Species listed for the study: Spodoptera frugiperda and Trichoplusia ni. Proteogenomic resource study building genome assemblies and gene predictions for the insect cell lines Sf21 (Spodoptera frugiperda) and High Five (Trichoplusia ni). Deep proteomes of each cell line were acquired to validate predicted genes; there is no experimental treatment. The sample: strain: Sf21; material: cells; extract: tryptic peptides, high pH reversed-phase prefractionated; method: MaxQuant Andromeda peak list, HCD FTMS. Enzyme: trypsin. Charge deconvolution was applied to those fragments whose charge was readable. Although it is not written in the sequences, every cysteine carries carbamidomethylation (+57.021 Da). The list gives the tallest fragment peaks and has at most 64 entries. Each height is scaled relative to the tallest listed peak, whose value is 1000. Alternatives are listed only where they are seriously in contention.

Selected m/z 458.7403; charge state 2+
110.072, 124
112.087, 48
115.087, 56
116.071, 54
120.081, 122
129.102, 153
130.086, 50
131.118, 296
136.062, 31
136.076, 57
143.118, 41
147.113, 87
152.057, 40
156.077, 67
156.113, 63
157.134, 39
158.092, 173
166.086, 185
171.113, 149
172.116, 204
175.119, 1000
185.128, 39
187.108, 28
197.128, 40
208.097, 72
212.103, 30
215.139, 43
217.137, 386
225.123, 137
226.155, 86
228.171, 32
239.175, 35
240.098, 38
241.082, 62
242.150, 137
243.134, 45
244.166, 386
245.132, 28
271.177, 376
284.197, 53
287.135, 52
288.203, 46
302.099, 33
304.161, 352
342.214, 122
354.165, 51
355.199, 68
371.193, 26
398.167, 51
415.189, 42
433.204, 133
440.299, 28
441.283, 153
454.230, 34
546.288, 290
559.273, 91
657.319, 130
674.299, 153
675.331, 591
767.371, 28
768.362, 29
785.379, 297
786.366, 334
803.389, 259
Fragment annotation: y1 +R at 175.12 | y2 +E at 304.16 | y3 +E at 433.20 | y4 +L at 546.29 | y5 +E at 675.33 | y6 +Q at 803.39 | b2 +IQ at 242.15 | b3 +E at 371.19 | y1-NH3 at 158.09 | y2-NH3 at 287.14 | y3-H2O at 415.19 | y5-H2O at 657.32 | y6-H2O at 785.38 | y6-NH3 at 786.37 | b2-NH3 at 225.12 | b3-NH3 at 354.17 | int EL-CO at 215.14 | int EL at 243.13 | imm. R-NH3 at 112.09
Match: IQELEER
Estimated confidence: probable
Could also be: LQEIEER (outside chance)
The sequence fits with Ile and with Leu.
Mods: none
Error: -0.1 ppm
Backbone bonds with an ion: 6 of 6
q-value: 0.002
Precursor neutral mass: 915.466 Da
Order taken from the database: none